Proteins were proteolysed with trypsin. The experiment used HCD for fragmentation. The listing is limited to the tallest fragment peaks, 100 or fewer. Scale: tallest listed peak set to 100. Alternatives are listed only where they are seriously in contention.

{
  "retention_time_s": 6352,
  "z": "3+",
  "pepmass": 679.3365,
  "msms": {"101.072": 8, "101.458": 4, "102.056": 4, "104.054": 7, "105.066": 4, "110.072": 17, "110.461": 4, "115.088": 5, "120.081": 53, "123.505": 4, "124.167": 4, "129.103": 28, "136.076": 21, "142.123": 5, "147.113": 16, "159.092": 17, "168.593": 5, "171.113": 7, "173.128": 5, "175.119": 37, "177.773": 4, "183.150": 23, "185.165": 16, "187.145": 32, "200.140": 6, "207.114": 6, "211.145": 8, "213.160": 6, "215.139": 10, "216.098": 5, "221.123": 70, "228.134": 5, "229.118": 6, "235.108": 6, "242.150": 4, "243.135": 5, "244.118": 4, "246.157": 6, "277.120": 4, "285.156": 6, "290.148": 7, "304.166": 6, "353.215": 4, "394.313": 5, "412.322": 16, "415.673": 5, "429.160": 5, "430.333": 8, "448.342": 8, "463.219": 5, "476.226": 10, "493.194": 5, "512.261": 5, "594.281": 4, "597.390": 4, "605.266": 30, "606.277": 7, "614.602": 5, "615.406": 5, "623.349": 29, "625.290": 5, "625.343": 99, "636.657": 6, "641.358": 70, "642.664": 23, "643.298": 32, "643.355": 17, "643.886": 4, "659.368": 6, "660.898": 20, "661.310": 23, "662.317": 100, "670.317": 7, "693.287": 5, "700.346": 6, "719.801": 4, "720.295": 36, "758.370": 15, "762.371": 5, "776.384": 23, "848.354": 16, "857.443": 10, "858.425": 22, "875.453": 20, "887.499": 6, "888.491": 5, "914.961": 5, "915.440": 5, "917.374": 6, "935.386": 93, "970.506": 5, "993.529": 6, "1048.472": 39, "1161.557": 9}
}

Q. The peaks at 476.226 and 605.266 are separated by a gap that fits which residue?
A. The residue mass of glutamate (E) is 129.043, which matches the gap of 129.040.

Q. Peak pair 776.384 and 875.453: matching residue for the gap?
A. The gap is 99.069, which matches valine (V), residue mass 99.068.

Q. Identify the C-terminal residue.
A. R = arginine.

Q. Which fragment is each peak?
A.
- imm Q, 101.072
- imm E, 102.056
- imm F, 120.081
- imm W, 159.092
- y1, 175.119
- a2, 187.145
- b2, 215.139
- y2, 290.148
- y6-H2O++, 415.673
- y3, 476.226
- int TFED, 493.194
- y4, 605.266
- b5, 606.277
- y5, 720.295
- b7-H2O, 758.370
- b7, 776.384
- y6, 848.354
- b8-H2O, 857.443
- b8, 875.453
- y7-H2O, 917.374
- y7, 935.386
- y8, 1048.472
- y9, 1161.557

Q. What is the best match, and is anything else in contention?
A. LTFEDVAVLLSQDEWDR [secure]